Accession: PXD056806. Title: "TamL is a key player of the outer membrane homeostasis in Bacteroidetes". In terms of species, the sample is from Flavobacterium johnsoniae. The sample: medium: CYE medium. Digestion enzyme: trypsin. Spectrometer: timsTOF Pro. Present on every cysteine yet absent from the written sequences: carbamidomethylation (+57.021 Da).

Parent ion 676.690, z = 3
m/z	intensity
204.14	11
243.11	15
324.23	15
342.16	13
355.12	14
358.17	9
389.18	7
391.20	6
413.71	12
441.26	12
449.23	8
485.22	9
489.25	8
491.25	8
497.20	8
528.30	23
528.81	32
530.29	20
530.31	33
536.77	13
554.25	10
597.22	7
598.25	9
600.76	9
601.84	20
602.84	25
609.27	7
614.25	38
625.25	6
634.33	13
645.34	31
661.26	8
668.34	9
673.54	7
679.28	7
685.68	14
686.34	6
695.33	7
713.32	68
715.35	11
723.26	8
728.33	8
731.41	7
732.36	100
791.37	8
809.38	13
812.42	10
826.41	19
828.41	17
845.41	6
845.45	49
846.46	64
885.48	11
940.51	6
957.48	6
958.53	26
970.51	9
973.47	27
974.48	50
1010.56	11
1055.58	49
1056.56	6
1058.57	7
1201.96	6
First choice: NGAQNEVIFPIISDGNAIR
Estimated confidence: 0.99
Other contenders: none found
Chemical formula: C88H142N26O29; Matched intensity: 53%; Backbone bonds with an ion: 11 of 18; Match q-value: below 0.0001; Protein: RagB/SusD domain protein (Fjoh_1406, A5FK32); Organism: Flavobacterium johnsoniae; Measured neutral mass: 2027.048 Da
Assignments:
530.31: y5
645.34: y6
732.36: y7
845.45: y8
958.53: y9
1055.58: y10
528.30: y10^2+
601.84: y11^2+
243.11: b3
485.22: b5
614.25: b6
713.32: b7
826.41: b8
973.47: b9
715.35: y7-NH3
358.17: y7-NH3^2+
828.41: y8-NH3
940.51: y9-H2O
597.22: b6-NH3
809.38: b8-NH3
324.23: internal PII